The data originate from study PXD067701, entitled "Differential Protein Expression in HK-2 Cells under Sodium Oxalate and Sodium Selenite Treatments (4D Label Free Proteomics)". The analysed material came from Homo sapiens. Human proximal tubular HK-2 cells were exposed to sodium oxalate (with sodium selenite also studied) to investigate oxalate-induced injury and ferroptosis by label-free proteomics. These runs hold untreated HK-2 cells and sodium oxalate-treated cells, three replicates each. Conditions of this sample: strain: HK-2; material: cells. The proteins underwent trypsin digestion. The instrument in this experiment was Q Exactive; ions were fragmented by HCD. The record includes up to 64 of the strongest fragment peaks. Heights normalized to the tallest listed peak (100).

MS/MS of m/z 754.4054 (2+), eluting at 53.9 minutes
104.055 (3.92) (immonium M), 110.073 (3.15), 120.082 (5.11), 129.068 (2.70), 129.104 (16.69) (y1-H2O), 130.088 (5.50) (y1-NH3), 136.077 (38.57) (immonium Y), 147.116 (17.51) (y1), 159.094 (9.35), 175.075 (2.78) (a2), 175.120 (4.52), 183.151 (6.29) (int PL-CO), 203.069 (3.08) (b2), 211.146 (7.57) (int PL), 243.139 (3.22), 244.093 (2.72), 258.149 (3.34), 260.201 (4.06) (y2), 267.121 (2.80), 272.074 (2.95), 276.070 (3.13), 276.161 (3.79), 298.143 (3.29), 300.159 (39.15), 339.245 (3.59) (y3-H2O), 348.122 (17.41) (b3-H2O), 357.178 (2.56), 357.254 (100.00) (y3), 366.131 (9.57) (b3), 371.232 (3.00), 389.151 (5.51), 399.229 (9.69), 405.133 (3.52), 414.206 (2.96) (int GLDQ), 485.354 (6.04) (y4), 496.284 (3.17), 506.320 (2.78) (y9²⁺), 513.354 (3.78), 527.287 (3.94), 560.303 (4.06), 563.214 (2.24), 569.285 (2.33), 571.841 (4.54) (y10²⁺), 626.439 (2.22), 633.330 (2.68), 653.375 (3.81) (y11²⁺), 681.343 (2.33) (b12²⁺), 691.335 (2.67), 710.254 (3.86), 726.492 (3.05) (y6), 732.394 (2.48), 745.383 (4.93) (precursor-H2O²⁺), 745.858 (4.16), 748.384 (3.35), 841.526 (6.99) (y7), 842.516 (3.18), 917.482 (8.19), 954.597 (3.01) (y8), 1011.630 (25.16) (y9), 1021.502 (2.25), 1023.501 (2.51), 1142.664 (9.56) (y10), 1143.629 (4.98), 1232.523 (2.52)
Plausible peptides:
- DSYMGLDQIKPLK (confidence 0.99)
Modifications: none; Molecular formula: C67H110N16O21S; Monoisotopic mass: 1506.7752 Da; Precursor error: +13.9 ppm; Share of listed intensity explained: 64%; Backbone bonds with an ion: 10 of 12; Taxon: Homo sapiens; Cleavage: one end was not made by the enzyme; Order not fixed by the main ion series: D1-S2, Q8-I9